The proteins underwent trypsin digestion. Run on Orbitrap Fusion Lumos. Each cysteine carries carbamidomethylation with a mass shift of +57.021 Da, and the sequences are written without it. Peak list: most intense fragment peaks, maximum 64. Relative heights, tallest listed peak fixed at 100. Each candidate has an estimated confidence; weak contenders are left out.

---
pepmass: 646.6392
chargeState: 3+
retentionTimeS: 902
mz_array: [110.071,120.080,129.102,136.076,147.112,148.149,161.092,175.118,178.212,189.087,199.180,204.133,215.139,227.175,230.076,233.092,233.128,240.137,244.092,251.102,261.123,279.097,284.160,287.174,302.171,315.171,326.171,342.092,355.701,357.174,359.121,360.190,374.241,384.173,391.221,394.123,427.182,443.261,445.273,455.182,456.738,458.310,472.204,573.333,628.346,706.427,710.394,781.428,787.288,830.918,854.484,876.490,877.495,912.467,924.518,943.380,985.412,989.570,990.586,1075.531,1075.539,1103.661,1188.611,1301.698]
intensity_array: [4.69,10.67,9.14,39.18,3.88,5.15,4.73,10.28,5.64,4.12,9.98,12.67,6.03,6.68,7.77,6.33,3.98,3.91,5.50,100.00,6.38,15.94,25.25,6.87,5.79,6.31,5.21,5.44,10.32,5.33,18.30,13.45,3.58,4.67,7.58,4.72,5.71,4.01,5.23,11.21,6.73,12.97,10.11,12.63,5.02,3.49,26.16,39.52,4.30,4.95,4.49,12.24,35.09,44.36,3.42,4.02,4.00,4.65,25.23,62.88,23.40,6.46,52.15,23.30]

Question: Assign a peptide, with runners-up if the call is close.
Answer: DYDNELLYMAHDLAVR (0.99)

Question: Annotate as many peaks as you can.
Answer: a2 at 251.102 | y10 at 1188.611 | y8 at 912.467 | y7 at 781.428 | Imm-Y at 136.076 | y6 at 710.394 | y9 at 1075.539 | y11 at 1301.698 | int DNE at 359.121 | b2 at 279.097 | y4 at 458.310 | y5 at 573.333 | y6 2+ at 355.701 | y1 at 175.118 | int DNEL at 472.204 | int LL-CO at 199.180 | int DN at 230.076 | y7 2+ at 391.221 | y5 2+ at 287.174 | y8 2+ at 456.738 | int LL at 227.175 | int NE at 244.092 | int NEL at 357.174 | b3 at 394.123 | Imm-H at 110.071